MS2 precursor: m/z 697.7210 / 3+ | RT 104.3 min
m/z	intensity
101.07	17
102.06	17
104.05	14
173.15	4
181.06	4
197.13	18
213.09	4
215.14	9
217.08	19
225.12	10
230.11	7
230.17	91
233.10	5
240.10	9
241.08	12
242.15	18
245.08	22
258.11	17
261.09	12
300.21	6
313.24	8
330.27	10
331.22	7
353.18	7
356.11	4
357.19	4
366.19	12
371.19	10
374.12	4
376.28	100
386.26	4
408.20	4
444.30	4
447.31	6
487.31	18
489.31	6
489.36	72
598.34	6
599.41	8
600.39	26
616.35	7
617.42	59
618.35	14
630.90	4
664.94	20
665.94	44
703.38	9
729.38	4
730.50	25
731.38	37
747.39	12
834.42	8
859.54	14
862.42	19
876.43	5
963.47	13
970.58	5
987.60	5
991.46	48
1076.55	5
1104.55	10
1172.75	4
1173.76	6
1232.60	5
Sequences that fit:
- DEEK[TMT6plex]MELQEIQLK[TMT6plex] | 0.50
- DEEK[TMT6plex]MEIQEIQLK[TMT6plex] | 0.50
Leucine and isoleucine cannot be told apart here.
Interpreted peaks under the best match: y1 (376.28), y2 (489.36), y3 (617.42), y4 (730.50), y5 (859.54), y6 (987.60), b2 (245.08), b3 (374.12), b4 (731.38), b4^2+ (366.19), b5 (862.42), b6 (991.46), b7 (1104.55), b8 (1232.60), y3-H2O (599.41), y3-NH3 (600.39), y6-NH3 (970.58), b3-H2O (356.11), b4-H2O^2+ (357.19), a2 (217.08), a4 (703.38), a5 (834.42), a6 (963.47), a7 (1076.55), internal-QE-CO (230.11), internal-ME-CO (233.10), internal-QE-H2O (240.10), internal-LQ (242.15), internal-QE (258.11), internal-ME (261.09), internal-ELQ-H2O (353.18), internal-ELQ (371.19), internal-EK[TMT6plex] (487.31), internal-K[TMT6plex]M (489.31), internal-EEK[TMT6plex]-H2O (598.34), internal-EEK[TMT6plex] (616.35), internal-EK[TMT6plex]M (618.35), internal-EEK[TMT6plex]M (747.39), immonium Q (101.07), immonium E (102.06), immonium M (104.05), cleaved tag (230.17)

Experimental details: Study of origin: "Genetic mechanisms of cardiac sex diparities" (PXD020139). Sample from Mus musculus. Experimental condition: material: heart; mixed conditions: sexes and strains or genotypes in one TMT set; fraction: 3. The digest was prepared with trypsin. MS instrument: Q Exactive HF | fragmentation: HCD.